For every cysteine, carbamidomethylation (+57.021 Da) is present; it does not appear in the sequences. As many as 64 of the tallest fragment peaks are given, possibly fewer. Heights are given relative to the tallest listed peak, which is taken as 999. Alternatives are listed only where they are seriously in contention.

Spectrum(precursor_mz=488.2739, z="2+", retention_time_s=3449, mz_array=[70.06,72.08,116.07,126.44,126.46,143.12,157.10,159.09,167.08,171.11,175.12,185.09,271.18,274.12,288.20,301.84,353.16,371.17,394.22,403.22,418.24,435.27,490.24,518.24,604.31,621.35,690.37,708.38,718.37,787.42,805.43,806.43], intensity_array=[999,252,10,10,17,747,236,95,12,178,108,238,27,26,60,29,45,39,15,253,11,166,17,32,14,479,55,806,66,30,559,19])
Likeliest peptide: AVPSWFIR
Conf.: confident, 99%
Modifications: none
Elemental formula: C48H70N12O10
Theoretical neutral mass: 974.5338 Da
Error: -0.6 ppm
Explained intensity: 97%
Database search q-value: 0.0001
Taxon: Sordaria macrospora
Order not fixed by the main ion series: A1-V2
Fragment matches: 175.12 y1, 288.20 y2, 435.27 y3, 621.35 y4, 708.38 y5, 805.43 y6, 403.22 y6 2+, 171.11 b2, 271.18 y2-NH3, 418.24 y3-NH3, 690.37 y5-H2O, 787.42 y6-H2O, 394.22 y6-H2O 2+, 143.12 a2, 157.10 internal PS-CO, 167.08 internal PS-H2O, 185.09 internal PS, 274.12 internal SW, 353.16 internal PSW-H2O, 371.17 internal PSW, 518.24 internal PSWF, 70.06 imm(P), 72.08 imm(V), 159.09 imm(W)

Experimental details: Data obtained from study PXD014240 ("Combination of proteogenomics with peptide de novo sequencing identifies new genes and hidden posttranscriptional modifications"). The origin of the sample is Sordaria macrospora. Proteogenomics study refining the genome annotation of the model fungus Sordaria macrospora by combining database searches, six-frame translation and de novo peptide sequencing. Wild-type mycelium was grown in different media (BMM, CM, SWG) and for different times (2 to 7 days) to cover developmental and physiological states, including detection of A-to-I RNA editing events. The sample: strain: R19027 (wild type); genotype: wild type; genome: PRJNA391581; material: mycelium; time: 7 days; medium: BMM liquid medium; method: trypsin digestion, pH 8. The digesting enzyme was trypsin.